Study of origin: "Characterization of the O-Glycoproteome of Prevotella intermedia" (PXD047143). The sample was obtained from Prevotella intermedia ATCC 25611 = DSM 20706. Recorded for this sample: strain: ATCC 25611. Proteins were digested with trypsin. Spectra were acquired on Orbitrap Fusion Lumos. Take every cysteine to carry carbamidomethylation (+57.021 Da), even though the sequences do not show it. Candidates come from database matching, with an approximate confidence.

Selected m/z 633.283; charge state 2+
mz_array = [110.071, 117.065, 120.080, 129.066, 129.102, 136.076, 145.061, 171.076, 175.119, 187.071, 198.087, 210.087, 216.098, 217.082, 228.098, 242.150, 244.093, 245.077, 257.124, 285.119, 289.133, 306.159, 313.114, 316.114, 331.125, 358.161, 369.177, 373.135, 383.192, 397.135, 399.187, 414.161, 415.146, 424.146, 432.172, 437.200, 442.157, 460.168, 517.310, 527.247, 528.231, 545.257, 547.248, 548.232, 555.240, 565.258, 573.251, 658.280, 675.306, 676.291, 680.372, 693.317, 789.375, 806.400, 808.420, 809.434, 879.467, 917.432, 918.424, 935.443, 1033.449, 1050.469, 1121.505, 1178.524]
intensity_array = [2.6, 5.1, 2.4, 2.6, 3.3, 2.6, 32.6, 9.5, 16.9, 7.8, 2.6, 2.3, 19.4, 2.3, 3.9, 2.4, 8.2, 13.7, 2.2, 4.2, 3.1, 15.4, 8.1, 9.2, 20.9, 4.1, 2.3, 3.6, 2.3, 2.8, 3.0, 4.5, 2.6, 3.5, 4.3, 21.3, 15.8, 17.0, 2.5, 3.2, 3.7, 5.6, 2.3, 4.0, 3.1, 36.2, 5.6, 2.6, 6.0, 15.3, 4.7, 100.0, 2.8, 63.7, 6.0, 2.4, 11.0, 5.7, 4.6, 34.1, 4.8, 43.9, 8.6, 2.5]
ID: SGADEIQQMMR
Assignment confidence: confident, 99%
Chemical formula: C49H84N16O19S2
Theoretical neutral mass: 1264.5540 Da
Share of listed intensity explained: 86%
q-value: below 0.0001
Peak annotations: 117.065 [a2], 129.066 [internal-GA], 145.061 [b2], 175.119 [y1], 187.071 [internal-AD], 198.087 [b3-H2O], 216.098 [b3], 217.082 [internal-DE-CO], 242.150 [internal-IQ], 244.093 [internal-GAD], 245.077 [internal-DE], 257.124 [internal-QQ], 289.133 [y2-NH3], 306.159 [y2], 313.114 [b4-H2O], 316.114 [internal-ADE], 331.125 [b4], 358.161 [internal-DEI], 373.135 [internal-GADE], 432.172 [a5], 437.200 [y3], 442.157 [b5-H2O], 460.168 [b5], 545.257 [a6], 547.248 [y4-H2O], 548.232 [y4-NH3], 555.240 [b6-H2O], 565.258 [y4], 573.251 [b6], 676.291 [y5-NH3], 693.317 [y5], 789.375 [y6-NH3], 806.400 [y6], 917.432 [y7-H2O], 918.424 [y7-NH3], 935.443 [y7], 1033.449 [y8-NH3], 1050.469 [y8], 1121.505 [y9], 1178.524 [y10]